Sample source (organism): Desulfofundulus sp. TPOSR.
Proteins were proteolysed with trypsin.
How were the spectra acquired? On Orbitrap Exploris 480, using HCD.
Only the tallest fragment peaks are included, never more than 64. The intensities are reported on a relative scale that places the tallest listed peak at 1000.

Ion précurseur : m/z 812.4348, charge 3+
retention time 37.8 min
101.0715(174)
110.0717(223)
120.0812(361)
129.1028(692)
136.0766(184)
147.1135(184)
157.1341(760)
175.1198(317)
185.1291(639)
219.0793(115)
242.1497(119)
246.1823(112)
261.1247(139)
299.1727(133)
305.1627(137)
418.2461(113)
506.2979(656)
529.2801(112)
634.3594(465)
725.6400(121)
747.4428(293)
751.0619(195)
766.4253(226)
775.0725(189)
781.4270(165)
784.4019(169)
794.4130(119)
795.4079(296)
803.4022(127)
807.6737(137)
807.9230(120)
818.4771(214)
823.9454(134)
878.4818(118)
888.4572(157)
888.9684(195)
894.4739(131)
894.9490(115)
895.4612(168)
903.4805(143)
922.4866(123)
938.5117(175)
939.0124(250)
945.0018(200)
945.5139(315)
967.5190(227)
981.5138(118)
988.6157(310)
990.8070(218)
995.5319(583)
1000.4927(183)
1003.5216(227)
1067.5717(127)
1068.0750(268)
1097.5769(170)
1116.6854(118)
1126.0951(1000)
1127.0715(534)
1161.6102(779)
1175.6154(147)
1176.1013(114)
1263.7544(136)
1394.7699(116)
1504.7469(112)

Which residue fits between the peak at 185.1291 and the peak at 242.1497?
The interval measures 57.0206 and matches glycine (G), residue mass 57.0215.

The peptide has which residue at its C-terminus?
That is lysine (K).

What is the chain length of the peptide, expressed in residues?
23 residues.

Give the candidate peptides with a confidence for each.
IAGGFTLEDHMFKGLAIGAPYVK
Certainty: 99%

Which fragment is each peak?
147.11,y1
246.18,y2
506.30,y4
634.36,y6
747.44,y7
818.48,y8
1116.69,y11
1263.75,y12
766.43,y14++
823.95,y15++
888.46,y16++
945.00,y17++
995.53,y18++
1097.58,y20++
1126.10,y21++
751.06,y21+++
1161.61,y22++
185.13,b2
242.15,b3
299.17,b4
1504.75,b14
129.10,y1-H2O
529.28,b6-H2O
157.13,a2
261.12,internal PY
110.07,imm H
120.08,imm F
136.08,imm Y